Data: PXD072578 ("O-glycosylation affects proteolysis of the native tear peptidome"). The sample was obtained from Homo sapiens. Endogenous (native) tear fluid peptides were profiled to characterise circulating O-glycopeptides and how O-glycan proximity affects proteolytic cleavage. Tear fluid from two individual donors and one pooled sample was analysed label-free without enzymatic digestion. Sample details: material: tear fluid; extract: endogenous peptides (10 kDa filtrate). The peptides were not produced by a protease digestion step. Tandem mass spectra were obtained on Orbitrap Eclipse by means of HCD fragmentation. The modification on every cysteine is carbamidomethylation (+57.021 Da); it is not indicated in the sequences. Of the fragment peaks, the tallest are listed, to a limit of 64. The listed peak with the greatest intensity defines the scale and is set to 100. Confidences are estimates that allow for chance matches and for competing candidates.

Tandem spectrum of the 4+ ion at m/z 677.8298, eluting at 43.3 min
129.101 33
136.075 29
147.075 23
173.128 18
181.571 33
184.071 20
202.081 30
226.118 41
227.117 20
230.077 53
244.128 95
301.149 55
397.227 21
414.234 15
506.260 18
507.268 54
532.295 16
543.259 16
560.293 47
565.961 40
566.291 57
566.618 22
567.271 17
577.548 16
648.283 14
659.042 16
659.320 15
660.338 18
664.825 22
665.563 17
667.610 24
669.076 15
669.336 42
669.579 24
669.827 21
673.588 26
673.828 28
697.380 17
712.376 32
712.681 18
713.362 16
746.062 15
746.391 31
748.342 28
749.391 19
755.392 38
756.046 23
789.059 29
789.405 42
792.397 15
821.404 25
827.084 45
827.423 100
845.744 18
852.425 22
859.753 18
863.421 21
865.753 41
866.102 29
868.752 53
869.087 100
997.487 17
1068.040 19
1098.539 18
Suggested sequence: NDNTECLARLHGKTTYEKYLGPQ [99%]
Modifications: only the fixed ones
Chemical formula: C116H182N34O39S
Error: -4.5 ppm
Matched intensity: 35%
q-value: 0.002
Protein: Lactotransferrin (LTF, P02788)
Residues: 663-685
Species: Homo sapiens
Stretches of unproven order: N1-D2, L7-T14, Y16-Y19
Peak identities:
129.101 33 unknown
136.075 29 imm. Y
147.075 23 y1
173.128 18 unknown
181.571 33 unknown
184.071 20 unknown
202.081 30 a2
226.118 41 y2-H2O
227.117 20 unknown
230.077 53 b2
244.128 95 y2
301.149 55 y3
397.227 21 unknown
414.234 15 y4
506.260 18 unknown
507.268 54 unknown
532.295 16 unknown
543.259 16 unknown
560.293 47 unknown
565.961 40 unknown
566.291 57 unknown
566.618 22 unknown
567.271 17 unknown
577.548 16 unknown
648.283 14 unknown
659.042 16 y17(3+)
659.320 15 unknown
660.338 18 unknown
664.825 22 unknown
665.563 17 unknown
667.610 24 unknown
669.076 15 unknown
669.336 42 unknown
669.579 24 unknown
669.827 21 unknown
673.588 26 parent-NH3(4+)
673.828 28 unknown
697.380 17 unknown
712.376 32 y18(3+)
712.681 18 unknown
713.362 16 unknown
746.062 15 unknown
746.391 31 unknown
748.342 28 unknown
749.391 19 unknown
755.392 38 y19(3+)
756.046 23 unknown
789.059 29 y20(3+)
789.405 42 unknown
792.397 15 unknown
821.404 25 unknown
827.084 45 y21(3+)
827.423 100 y21(3+) M+1
845.744 18 unknown
852.425 22 unknown
859.753 18 unknown
863.421 21 unknown
865.753 41 unknown
866.102 29 unknown
868.752 53 unknown
869.087 100 unknown
997.487 17 y8
1068.040 19 y18(2+)
1098.539 18 y9